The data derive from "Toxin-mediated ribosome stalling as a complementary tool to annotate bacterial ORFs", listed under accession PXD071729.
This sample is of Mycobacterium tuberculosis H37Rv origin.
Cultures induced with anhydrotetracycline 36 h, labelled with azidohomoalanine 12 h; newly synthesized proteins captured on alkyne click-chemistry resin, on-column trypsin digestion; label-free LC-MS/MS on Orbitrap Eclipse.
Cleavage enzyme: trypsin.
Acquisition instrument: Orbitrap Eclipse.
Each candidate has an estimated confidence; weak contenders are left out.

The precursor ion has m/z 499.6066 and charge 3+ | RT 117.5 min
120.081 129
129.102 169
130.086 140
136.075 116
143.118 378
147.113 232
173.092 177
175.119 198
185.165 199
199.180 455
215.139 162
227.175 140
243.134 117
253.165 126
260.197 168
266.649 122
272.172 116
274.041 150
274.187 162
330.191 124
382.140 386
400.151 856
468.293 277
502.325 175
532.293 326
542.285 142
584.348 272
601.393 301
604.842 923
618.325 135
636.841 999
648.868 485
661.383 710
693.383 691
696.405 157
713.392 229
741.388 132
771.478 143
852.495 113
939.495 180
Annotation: a2 = 173.092; y1 = 175.119; y2 = 274.187; y10^2 = 584.348; y11^2 = 648.868; y12^2 = 713.392
Sequences that fit:
1. AEELRPGDIIEVR | probable
Modifications: none; Intensity explained: 14%; Backbone bonds with an ion: 5 of 12; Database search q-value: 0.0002; Organism: Mycobacterium tuberculosis; Measured neutral mass: 1495.798 Da